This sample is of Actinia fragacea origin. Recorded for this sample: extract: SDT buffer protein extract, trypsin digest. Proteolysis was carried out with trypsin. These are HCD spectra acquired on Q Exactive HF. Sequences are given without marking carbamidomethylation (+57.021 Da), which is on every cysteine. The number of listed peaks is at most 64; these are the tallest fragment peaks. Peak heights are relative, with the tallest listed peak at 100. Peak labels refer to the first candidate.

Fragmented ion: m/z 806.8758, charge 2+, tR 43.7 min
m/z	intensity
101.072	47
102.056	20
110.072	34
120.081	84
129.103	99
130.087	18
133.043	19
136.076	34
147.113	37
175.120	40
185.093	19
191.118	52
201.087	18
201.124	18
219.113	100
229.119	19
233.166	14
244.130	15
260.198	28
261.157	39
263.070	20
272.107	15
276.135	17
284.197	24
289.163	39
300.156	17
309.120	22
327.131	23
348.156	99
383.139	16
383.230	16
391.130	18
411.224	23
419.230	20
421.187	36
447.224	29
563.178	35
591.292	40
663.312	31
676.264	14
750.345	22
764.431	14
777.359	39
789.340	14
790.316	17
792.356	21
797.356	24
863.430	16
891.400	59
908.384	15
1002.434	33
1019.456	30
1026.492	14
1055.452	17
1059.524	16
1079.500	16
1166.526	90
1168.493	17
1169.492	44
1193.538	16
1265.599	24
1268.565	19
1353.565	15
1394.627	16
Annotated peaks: 147.113 y1, 261.157 y2, 421.187 y3, 591.292 y5, 777.359 y7, 891.400 y8, 1019.456 y9, 1166.526 y10, 1265.599 y11, 1394.627 y12, 219.113 b2, 348.156 b3, 447.224 b4, 129.103 y1-H2O, 130.087 y1-NH3, 244.130 y2-NH3, 1002.434 y9-NH3, 191.118 a2, 419.230 a4, 201.087 int AE, 201.124 int EV-CO, 229.119 int EV, 276.135 int FQ, 300.156 int AEV, 101.072 immonium Q, 102.056 immonium E, 120.081 immonium F, 133.043 immonium C(cam)
Sequence: FAEVFQNGEGLCNK [0.99]
Modified residues: only the fixed ones
Chemical formula: C70H105N19O23S
Calculated monoisotopic mass: 1611.7351 Da
Observed mass: 1611.737 Da
Cleavage: one end was not made by the enzyme
Order not fixed by the main ion series: F1-A2, G8-E9, G10-L11